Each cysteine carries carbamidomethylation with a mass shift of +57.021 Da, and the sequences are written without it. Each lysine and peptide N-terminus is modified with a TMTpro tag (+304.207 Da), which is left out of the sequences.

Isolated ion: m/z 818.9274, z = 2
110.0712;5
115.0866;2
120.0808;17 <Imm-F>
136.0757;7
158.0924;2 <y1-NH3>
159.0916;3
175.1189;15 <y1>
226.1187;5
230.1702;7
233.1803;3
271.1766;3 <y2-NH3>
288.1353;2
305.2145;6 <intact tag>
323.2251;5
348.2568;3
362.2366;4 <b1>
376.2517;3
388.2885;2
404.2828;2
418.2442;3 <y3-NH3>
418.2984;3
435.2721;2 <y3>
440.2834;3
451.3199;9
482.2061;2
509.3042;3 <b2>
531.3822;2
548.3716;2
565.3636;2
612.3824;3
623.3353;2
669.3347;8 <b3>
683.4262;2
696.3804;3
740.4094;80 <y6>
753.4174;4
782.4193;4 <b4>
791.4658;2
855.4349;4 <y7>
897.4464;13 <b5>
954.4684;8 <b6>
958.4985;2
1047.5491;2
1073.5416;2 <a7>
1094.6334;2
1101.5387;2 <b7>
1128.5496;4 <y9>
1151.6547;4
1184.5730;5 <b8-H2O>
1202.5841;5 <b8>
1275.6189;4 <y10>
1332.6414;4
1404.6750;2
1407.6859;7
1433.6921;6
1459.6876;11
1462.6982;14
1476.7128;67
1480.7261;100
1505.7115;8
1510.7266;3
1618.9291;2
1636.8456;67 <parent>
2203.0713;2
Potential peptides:
1. GFCIDGFTFLR (confidence 0.99)
Precursor mass error: -0.1 ppm
Intensity explained: 45%
Order taken from the database: F9-L10

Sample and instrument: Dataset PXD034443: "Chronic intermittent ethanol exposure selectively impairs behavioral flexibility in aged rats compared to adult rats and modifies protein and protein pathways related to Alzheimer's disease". Organism(s): Rattus norvegicus. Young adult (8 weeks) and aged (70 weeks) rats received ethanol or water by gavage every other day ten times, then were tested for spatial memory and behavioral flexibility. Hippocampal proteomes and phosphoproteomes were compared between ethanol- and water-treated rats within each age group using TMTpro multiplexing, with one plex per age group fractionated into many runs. Sample conditions: material: hippocampus; time: young adult (8 weeks old at start); tmt mix: ethanol gavage and water gavage rats; fraction: 16. The digesting enzyme was trypsin. The instrument in this experiment was Q Exactive HF.